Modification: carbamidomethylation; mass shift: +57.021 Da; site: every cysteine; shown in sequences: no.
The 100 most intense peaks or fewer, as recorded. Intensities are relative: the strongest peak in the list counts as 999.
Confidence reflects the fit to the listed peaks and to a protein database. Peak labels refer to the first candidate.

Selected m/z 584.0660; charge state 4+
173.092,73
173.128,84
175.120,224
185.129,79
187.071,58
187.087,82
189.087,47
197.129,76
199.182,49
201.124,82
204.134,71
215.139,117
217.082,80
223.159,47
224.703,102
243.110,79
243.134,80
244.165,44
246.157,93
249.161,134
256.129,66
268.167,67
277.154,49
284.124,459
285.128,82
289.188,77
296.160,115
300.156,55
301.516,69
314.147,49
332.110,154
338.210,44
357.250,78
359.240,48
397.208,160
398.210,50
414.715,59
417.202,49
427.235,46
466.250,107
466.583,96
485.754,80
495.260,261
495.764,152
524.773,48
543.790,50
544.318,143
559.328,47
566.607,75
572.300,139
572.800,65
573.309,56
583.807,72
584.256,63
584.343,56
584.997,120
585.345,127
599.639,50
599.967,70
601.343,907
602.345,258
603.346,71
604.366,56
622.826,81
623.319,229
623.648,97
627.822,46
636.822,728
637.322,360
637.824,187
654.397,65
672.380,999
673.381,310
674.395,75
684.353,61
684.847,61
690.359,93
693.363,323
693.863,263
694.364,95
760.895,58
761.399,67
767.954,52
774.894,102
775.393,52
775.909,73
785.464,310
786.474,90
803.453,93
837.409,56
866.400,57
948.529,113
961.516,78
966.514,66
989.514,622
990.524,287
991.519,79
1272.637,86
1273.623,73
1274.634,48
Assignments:
| m/z | ion |
|---|---|
| 175.120 | y1 |
| 246.157 | y2 |
| 359.240 | y3 |
| 544.318 | y5 |
| 601.343 | y6 |
| 672.380 | y7 |
| 785.464 | y8 |
| 948.529 | y9 |
| 803.453 | b7 |
| 989.514 | b9 |
| 495.260 | b9(2+) |
| 543.790 | b10(2+) |
| 572.300 | b11(2+) |
| 1272.637 | b12 |
| 636.822 | b12(2+) |
| 693.363 | b13(2+) |
| 774.894 | b14(2+) |
| 466.250 | y9-NH3(2+) |
| 627.822 | b12-H2O(2+) |
| 684.353 | b13-H2O(2+) |
| 684.847 | b13-NH3(2+) |
| 223.159 | a2 |
| 961.516 | a9 |
| 185.129 | IA internal |
| 187.071 | EG internal |
| 197.129 | PV internal |
| 215.139 | EL-CO internal |
| 243.110 | GGQ internal |
| 243.134 | EL internal |
| 249.161 | LY-CO internal |
| 268.167 | PVA internal |
| 277.154 | LY internal |
| 284.124 | GEP internal |
| 300.156 | VAE internal |
| 314.147 | AGGQ internal |
| 397.208 | PVAE internal |
| 285.128 | GEP internal 13C |
| 398.210 | PVAE internal 13C |
| 495.764 | b9(2+) 13C |
| 572.800 | b11(2+) 13C |
| 602.345 | y6 13C |
| 603.346 | y6 13C2 |
| 637.322 | b12(2+) 13C |
| 637.824 | b12(2+) 13C2 |
| 673.381 | y7 13C |
| 693.863 | b13(2+) 13C |
| 694.364 | b13(2+) 13C2 |
| 775.393 | b14(2+) 13C |
| 786.474 | y8 13C |
| 990.524 | b9 13C |
| 991.519 | b9 13C2 |
Assignment: HLRPVAEGEPGELYIAGGQLAR, almost certain
Calculated monoisotopic mass: 2332.2288 Da; Intensity explained: 72%; Bonds covered: 13 of 21; Observed mass: 2332.235 Da; Order not fixed by the main ion series: H1-E7, G8-E9, G18-Q19

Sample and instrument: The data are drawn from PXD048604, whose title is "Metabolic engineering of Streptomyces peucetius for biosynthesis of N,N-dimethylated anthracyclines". Material from Streptomyces peucetius subsp. caesius was analysed. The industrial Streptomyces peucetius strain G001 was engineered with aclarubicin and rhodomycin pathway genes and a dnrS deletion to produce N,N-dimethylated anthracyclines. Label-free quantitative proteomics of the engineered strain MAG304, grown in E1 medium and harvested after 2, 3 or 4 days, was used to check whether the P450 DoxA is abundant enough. Proteolysis was carried out with trypsin. Recorded with HCD fragmentation (instrument: Q Exactive HF).